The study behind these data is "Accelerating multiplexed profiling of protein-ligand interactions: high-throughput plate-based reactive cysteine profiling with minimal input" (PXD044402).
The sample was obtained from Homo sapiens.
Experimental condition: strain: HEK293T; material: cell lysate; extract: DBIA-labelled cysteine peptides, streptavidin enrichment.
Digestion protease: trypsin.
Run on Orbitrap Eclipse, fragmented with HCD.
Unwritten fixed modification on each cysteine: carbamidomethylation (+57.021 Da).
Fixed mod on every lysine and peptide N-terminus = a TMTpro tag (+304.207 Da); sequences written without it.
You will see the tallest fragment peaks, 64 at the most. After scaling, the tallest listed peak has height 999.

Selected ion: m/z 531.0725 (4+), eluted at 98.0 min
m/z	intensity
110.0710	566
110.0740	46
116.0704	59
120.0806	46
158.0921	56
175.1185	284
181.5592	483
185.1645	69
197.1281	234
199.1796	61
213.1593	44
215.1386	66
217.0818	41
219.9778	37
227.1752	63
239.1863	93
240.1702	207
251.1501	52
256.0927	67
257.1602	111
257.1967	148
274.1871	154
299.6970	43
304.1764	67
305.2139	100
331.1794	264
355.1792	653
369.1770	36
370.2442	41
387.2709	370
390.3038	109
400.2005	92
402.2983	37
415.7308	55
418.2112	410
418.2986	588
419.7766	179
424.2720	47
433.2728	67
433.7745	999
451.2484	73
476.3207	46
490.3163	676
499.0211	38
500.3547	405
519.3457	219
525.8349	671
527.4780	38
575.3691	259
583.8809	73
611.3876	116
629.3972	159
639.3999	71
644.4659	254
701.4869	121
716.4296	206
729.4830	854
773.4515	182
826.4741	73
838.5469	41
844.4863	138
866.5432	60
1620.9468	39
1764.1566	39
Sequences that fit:
- LTPLHLAVQAGSEIIVR - near certain
Modified residues: only the fixed ones | Formula: C90[13C]7H166N24[15N]2O26 | Mass error: -1.6 ppm | Share of listed intensity explained: 66% | Bond coverage: 15 of 16 | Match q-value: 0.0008 | Protein: Rabankyrin-5 (ANKFY1, Q9P2R3) | Taxon: Homo sapiens | Observed mass: 2120.261 Da | Residues the ladder does not order: P3-L4
Annotated peaks: {"immonium H": 110.0710, "y1-NH3": 158.0921, "y1": 175.1185, "internal IV-CO": 185.1645, "internal II-CO": 199.1796, "internal IV": 213.1593, "internal SE": 217.0818, "internal II": 227.1752, "internal LH": 251.1501, "y2-NH3": 257.1602, "y2": 274.1871, "whole tag": 305.2139, "y3-NH3": 370.2442, "y3": 387.2709, "a1": 390.3038, "b1": 418.2986, "b5^2": 433.7745, "b6^2": 490.3163, "y4": 500.3547, "b2": 519.3457, "b7^2": 525.8349, "b8^2": 575.3691, "y5-H2O": 611.3876, "y5": 629.3972, "b9^2": 639.3999, "a4": 701.4869, "y6": 716.4296, "b4": 729.4830, "y7": 773.4515, "y8-H2O": 826.4741, "a5": 838.5469, "y8": 844.4863, "b5": 866.5432}